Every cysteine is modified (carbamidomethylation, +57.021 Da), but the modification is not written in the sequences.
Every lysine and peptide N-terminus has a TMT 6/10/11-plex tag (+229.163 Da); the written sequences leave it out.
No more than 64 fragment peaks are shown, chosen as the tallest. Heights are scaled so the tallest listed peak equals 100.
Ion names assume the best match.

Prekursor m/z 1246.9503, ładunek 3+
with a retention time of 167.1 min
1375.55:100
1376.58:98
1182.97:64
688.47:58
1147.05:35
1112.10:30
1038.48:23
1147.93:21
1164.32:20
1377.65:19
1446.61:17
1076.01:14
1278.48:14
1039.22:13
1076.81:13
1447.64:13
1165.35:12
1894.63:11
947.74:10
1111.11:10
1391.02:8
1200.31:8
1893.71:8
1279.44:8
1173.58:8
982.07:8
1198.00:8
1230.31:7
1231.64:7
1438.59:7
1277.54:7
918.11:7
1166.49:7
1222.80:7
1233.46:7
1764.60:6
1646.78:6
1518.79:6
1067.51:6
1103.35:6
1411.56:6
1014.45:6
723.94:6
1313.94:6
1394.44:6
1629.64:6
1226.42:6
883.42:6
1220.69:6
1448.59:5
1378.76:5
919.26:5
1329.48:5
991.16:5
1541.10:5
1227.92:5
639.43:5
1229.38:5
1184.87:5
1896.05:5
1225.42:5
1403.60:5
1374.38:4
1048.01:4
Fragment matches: 1014.45 is y7 | 1375.55 is y10 +PPS[Phospho] | 688.47 is y10²⁺ | 1446.61 is y11 +A | 1541.10 is y26²⁺ | 1164.32 is b8 | 1764.60 is b13 | 1893.71 is b14 +E | 1076.01 is b17²⁺ +SLG | 1147.05 is b19²⁺ +AA | 1182.97 is b20²⁺ +A | 1277.54 is y10-H3PO4 | 1646.78 is y28-H2O²⁺ | 1038.48 is b16-H2O²⁺ | 1173.58 is b20-H2O²⁺ | 1313.94 is b23-H3PO4²⁺ | 1278.48 is y9 or b9 | 1165.35 is b8+i | 1376.58 is y10+i | 1894.63 is b14+i
What it could be:
#1 AQTEMQFVNEEDLESLGAAAPPS[Phospho]PVAEELK [fairly high, 90%]
Molecular formula: C154[13C]8H259N36[15N]2O58PS
Monoisotopic mass: 3737.8153 Da
Precursor error: +3.7 ppm
Intensity explained: 60%
Precursor neutral mass: 3737.829 Da

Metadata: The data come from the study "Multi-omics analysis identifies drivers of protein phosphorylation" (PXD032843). This one is from Mus musculus. Recorded for this sample: strain: Collaborative Cross strains (mixed in multiplex); material: liver; treatment: fasted 6 hours; extract: Fe-NTA phosphopeptide enrichment; multiplexed samples: male and female mice of 58 Collaborative Cross strains plus pooled reference. Proteolytic enzyme: trypsin. Fragmentation mode: CID. MS2 resolution: low (0.5 m/z tolerance).